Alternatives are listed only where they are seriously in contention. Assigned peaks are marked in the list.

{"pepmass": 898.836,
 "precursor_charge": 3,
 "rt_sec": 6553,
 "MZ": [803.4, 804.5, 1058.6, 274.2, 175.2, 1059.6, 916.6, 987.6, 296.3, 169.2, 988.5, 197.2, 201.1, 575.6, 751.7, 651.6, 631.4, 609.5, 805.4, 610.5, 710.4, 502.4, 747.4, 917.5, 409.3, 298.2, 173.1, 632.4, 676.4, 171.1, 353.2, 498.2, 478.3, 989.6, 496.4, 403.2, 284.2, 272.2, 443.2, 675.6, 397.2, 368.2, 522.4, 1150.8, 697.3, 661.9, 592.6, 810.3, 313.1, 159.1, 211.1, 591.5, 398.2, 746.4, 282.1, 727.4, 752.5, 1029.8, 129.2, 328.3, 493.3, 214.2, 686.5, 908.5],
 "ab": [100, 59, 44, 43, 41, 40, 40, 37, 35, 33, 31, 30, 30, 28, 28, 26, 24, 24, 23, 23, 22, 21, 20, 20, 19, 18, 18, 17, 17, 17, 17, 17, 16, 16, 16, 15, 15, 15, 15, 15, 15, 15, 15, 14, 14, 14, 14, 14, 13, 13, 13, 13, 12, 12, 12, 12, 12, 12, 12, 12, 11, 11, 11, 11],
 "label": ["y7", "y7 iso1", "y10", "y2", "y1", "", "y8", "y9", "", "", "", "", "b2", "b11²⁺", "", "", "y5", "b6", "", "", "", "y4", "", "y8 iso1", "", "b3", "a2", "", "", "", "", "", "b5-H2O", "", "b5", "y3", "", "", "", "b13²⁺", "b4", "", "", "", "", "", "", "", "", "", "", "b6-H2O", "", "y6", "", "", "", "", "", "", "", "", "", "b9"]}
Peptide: SLPVVLIADKLAESTVAALGDEVEVR
Confidence: 99%
Molecular formula: C119H204N30O40
Monoisotopic mass: 2693.4851 Da
Share of listed intensity explained: 47%
Bonds covered: 18 of 25
Protein match: D-3-phosphoglycerate dehydrogenase (serA, I7FJ29)
Location: 2-27
Stretches of unproven order: S1-L2, I7-D9, K10-L11, A12-E13, S14-V16

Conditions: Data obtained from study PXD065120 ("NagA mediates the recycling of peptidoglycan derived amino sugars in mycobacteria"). Origin (species): Mycolicibacterium smegmatis. Sample conditions: material: whole cells; medium: Middlebrook 7H9; time: mid-exponential phase (OD600 0.8); genotype: wild type. Peptides were generated by digestion with trypsin. The spectra were recorded on Orbitrap Fusion. MS2 resolution: low (0.5 m/z tolerance).